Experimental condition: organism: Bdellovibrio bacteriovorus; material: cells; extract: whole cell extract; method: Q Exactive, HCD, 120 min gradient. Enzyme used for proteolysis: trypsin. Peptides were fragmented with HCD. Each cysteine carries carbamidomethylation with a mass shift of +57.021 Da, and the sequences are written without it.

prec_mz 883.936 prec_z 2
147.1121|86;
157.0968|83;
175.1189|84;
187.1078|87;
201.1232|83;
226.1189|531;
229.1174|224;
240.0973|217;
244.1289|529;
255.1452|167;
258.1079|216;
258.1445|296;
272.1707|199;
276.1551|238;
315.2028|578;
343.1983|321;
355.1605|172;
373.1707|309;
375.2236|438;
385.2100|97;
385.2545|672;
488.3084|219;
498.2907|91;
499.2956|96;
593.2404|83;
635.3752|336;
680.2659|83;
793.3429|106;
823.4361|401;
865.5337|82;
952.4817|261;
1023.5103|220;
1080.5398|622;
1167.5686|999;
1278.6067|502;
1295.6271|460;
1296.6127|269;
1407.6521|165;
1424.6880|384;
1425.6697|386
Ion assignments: y1 147.1121; y2 276.1551; y3 375.2236; y4 488.3084; y5 635.3752; y7 823.4361; y8 952.4817; y9 1023.5103; y10 1080.5398; y11 1167.5686; y12 1295.6271; b2 187.1078; b3 244.1289; b4 343.1983; y2-H2O 258.1445; y12-NH3 1278.6067; y13-NH3 1407.6521; b3-H2O 226.1189; a4 315.2028; internal-GV 157.0968; internal-VE-CO 201.1232; internal-VE 229.1174; internal-EQ-H2O 240.0973; internal-EQ 258.1079; internal-SGVE 373.1707
ID: VSGVEQSGAEGMFIVEK
Match confidence: secure
PTMs: none
Chemical formula: C76H123N19O27S
Share of listed intensity explained: 74%
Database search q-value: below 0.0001
Organism: Bdellovibrio bacteriovorus
Measured neutral mass: 1765.857 Da